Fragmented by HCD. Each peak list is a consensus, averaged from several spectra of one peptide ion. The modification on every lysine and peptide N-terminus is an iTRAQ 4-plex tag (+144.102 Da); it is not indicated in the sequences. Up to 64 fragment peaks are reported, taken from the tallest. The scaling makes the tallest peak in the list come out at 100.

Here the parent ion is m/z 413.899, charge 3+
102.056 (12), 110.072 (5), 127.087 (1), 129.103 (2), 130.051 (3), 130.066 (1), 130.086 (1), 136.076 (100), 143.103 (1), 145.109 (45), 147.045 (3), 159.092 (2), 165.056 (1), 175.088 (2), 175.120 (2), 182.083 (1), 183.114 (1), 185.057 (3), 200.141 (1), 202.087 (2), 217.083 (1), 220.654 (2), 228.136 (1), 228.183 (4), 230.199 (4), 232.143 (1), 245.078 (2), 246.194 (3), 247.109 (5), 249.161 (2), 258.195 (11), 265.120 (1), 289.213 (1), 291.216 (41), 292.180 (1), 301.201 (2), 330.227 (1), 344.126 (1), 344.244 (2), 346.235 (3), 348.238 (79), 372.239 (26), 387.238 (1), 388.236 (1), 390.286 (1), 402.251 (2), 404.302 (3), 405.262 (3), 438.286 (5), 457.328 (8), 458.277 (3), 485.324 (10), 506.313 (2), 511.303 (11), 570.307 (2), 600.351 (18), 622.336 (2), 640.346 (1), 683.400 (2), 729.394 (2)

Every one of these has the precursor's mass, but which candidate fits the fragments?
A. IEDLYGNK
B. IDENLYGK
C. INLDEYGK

C, that is, INLDEYGK.

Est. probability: 0.99
Ions assigned:
136.076  immonium Y
348.238  y2
145.109  whole tag
291.216  y1
372.239  b2
600.351  b4
102.056  immonium E
258.195  b1
511.303  y3
485.324  b3
457.328  a3
230.199  a1
622.336  y4-18
729.394  b5
245.078  internal DE
344.244  a2
200.141  internal NL-28
330.227  y2-18
228.136  internal NL
640.346  y4
217.083  internal DE-28